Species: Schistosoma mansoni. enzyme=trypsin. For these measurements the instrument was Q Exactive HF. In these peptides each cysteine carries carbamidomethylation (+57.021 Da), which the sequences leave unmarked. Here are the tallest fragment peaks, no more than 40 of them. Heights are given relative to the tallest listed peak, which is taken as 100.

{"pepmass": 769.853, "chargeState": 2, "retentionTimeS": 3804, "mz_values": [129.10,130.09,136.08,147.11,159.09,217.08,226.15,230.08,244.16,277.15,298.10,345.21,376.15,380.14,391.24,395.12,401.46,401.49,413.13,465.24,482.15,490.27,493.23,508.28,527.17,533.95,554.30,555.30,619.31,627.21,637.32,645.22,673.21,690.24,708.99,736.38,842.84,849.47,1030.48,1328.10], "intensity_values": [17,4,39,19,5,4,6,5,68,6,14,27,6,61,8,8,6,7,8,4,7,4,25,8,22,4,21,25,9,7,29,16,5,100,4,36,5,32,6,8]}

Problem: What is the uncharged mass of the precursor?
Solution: From (m/z − 1.00728) × 2 we get 1537.691 Da.

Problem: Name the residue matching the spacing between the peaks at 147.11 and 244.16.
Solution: Peak-to-peak difference 97.05; matches proline (P), residue mass 97.05.

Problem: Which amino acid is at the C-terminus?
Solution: K = lysine.

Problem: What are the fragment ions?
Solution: {"147.11": "y1 +K", "244.16": "y2 +P", "345.21": "y3 +T", "508.28": "y4 +Y", "637.32": "y5 +E", "736.38": "y6 +V", "849.47": "y7 +L", "298.10": "b3 +(pyro)-QGE", "413.13": "b4 +D", "527.17": "b5 +N", "690.24": "b6 +Y", "129.10": "y1-H2O", "130.09": "y1-NH3", "226.15": "y2-H2O", "490.27": "y4-H2O", "619.31": "y5-H2O", "395.12": "b4-H2O", "673.21": "b6-NH3", "230.08": "internal DN", "277.15": "internal YL", "493.23": "internal VEYT", "136.08": "immonium Y"}

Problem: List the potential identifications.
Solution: (pyro)-QGEDNYLVEYTPK
Confidence: firm, 99%
Other contenders: none

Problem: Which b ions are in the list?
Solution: b3, b4, b5 and b6.